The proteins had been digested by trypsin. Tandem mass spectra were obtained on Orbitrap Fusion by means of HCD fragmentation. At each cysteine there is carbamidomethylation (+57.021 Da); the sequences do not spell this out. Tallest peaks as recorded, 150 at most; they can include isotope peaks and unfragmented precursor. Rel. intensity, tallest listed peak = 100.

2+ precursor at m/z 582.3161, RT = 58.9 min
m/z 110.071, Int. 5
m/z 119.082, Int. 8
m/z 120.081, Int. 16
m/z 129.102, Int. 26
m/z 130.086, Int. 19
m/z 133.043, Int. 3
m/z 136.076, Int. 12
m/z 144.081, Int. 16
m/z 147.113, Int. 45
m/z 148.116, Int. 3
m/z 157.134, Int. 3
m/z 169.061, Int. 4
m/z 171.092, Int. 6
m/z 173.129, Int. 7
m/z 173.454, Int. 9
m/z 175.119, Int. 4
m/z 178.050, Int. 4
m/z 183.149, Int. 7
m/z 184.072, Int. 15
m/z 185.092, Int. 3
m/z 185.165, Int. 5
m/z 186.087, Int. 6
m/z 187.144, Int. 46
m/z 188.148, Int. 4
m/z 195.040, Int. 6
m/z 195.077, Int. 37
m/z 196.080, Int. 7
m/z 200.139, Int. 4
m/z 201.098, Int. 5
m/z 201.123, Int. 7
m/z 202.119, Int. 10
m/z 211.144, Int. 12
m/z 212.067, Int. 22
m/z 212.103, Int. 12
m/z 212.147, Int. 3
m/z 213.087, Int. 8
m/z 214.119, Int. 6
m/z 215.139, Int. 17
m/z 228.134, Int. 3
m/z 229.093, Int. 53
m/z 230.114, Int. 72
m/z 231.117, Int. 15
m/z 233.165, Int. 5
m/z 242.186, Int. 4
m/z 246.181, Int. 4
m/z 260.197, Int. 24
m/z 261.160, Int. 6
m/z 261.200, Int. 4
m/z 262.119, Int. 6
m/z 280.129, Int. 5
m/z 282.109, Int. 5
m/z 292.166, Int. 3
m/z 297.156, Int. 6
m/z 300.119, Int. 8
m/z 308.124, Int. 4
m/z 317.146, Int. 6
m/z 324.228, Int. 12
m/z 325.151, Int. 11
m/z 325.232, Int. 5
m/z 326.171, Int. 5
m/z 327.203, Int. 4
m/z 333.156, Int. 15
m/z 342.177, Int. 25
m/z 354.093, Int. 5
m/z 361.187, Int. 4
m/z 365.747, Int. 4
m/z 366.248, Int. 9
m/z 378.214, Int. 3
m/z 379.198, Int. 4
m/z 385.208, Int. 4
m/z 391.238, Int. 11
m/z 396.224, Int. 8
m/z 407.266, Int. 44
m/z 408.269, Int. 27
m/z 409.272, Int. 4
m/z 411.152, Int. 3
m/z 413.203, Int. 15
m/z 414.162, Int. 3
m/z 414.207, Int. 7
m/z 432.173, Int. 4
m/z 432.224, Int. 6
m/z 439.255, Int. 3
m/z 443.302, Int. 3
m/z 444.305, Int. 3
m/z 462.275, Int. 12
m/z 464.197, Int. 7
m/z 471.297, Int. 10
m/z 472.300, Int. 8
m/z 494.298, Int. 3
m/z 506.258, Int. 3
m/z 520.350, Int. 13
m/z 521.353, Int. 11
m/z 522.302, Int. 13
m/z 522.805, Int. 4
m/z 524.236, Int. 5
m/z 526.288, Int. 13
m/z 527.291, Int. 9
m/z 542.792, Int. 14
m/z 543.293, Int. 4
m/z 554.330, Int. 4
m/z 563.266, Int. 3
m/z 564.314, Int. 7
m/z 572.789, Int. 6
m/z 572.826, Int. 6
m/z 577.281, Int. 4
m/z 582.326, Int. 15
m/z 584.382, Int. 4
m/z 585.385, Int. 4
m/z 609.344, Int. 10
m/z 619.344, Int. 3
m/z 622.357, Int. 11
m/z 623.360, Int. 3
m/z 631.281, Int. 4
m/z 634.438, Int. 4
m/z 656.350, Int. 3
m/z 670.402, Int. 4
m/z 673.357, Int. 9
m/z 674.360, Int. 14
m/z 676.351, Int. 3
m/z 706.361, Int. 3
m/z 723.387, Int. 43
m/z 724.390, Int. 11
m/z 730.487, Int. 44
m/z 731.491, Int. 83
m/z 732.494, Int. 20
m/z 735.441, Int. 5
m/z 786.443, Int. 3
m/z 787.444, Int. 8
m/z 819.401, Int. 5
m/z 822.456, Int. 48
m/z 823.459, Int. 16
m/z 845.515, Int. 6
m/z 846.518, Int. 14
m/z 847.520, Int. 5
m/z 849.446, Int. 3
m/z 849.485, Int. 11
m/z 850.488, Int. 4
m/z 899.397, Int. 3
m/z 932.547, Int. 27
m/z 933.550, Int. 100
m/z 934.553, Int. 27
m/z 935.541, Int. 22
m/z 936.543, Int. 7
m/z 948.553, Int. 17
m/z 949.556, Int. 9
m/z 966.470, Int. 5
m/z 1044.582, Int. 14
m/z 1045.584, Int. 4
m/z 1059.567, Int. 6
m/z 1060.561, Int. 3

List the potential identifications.
* NNLVNFAMLK: 99%

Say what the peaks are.
229.09 [b2] | 822.46 [y7] | 147.11 [y1] | 723.39 [y6] | 129.10 [y1-H2O] | 342.18 [b3] | 260.20 [y2] | 212.07 [b2-NH3] | 935.54 [y8] | 130.09 [y1-NH3] | 823.46 [y7 M+1] | 120.08 [imm F] | 333.16 [int(NFA)] | 462.28 [y4] | 391.24 [y3] | 724.39 [y6 M+1] | 325.15 [b3-NH3] | 609.34 [y5] | 464.20 [int(NFAM)] | 936.54 [y8 M+1] | 432.22 [int(VNFA)] | 201.10 [a2] | 361.19 [int(VNF)] | 261.20 [y2 M+1] | 242.19 [y2-H2O] | 327.20 [int(NLV)] | 706.36 [y6-NH3] | 148.12 [y1 M+1]
Apparently also in the isolation window: TQSDPLIFLK [z=2] - 230.11 [b2] | 317.15 [b3] | 407.27 [y3] | 432.17 [b4] | 520.35 [y4] | 730.49 [y6] | 845.52 [y7] | 932.55 [y8]